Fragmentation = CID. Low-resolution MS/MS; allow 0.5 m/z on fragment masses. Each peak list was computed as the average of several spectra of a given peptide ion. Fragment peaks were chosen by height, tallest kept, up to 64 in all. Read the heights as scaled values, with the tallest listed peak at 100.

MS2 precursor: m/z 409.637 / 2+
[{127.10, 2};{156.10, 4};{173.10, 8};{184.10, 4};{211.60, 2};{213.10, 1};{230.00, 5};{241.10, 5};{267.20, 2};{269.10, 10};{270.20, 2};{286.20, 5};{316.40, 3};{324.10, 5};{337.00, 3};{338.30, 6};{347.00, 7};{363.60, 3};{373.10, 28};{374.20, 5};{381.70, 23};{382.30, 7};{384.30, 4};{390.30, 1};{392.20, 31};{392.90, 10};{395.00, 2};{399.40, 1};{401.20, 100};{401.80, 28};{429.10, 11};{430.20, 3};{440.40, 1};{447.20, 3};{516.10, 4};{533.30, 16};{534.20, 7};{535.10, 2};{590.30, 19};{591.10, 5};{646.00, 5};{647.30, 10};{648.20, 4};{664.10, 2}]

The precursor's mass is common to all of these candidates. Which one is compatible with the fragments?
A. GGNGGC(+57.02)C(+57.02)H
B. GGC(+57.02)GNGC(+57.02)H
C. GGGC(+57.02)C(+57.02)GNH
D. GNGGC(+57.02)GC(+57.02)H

D = GNGGC(+57.02)GC(+57.02)H.

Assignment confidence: confident
Ion assignments: 156.10 [y1] | 269.10 [b4-17] | 286.20 [b4] | 373.10 [y3] | 374.20 [y3 isotope] | 429.10 [b5-17] | 430.20 [b5-17 isotope] | 533.30 [y4] | 534.20 [y4 isotope] | 590.30 [y5] | 647.30 [y6] | 648.20 [y6 isotope]